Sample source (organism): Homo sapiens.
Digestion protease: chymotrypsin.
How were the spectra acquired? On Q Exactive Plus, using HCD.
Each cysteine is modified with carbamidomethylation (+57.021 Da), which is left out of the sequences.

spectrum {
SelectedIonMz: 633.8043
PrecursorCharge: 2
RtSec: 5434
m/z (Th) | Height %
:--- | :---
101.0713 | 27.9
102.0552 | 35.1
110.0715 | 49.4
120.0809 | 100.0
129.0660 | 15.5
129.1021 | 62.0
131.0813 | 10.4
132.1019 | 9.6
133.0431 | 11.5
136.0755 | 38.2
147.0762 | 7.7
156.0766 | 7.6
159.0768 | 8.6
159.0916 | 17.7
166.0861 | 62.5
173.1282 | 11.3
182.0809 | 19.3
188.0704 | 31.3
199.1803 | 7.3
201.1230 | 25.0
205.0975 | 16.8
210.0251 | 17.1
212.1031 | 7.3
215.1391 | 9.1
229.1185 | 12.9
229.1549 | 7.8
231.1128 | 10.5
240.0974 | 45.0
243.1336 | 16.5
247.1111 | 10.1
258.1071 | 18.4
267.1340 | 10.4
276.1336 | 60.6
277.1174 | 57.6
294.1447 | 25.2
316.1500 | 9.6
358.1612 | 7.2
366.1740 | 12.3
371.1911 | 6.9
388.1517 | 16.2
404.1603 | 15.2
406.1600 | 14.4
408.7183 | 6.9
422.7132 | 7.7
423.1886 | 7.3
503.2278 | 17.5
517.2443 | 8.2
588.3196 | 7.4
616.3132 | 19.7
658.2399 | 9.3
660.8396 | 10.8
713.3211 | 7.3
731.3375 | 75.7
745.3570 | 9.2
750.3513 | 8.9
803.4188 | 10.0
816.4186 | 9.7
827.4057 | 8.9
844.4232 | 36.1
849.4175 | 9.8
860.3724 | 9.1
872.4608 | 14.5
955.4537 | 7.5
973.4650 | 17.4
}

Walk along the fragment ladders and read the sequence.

The precursor ion (m/z 633.8043, charge 2+) has a neutral mass of 1265.594 Da.

y ions, from the C-terminus, starting at water plus a proton (19.018):
y1 166.0861: +147.0683 = F
y2 294.1447: +128.0586 = Q
y3 423.1886: +129.0439 = E
The whole peptide (MH+) lies 843.41 above the last y ion, matching a gap of unknown composition

From a start of one proton (1.007), the b ions read from the N-terminal end:
b? 404.1603: +403.1530 = a gap of unknown composition
b? 503.2278: +99.0675 = V
b? 616.3132: +113.0854 = L/I
b? 731.3375: +115.0243 = D
b? 844.4232: +113.0857 = L/I
b? 973.4650: +129.0418 = E
Last b ion to whole peptide (MH+, less water): 275.13 = a gap that may be F + Q, or K + M(+15.99) (this step gives no order)

Result: [gap 403.1530]VLDLEQF, incomplete where a mass is shown. L stands for leucine or isoleucine, which have the same mass.

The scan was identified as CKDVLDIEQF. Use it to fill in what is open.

403.1530 = C(+57.02)KD (calculated 403.153)
Total: 1265.596 Da calculated, 1265.594 Da from the precursor.

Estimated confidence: 0.98
Peaks accounted for: 101.0713: immonium Q, 102.0552: immonium E, 120.0809: immonium F, 133.0431: a1, 166.0861: y1, 276.1336: y2-H2O, 277.1174: y2-NH3, 294.1447: y2, 358.1612: DIE internal, 366.1740: b6++, 371.1911: IEQ internal, 404.1603: b3, 406.1600: y3-NH3, 422.7132: b7++, 423.1886: y3, 503.2278: b4, 588.3196: a5, 616.3132: b5, 713.3211: b6-H2O, 731.3375: b6, 827.4057: b7-NH3, 844.4232: b7, 955.4537: b8-H2O, 973.4650: b8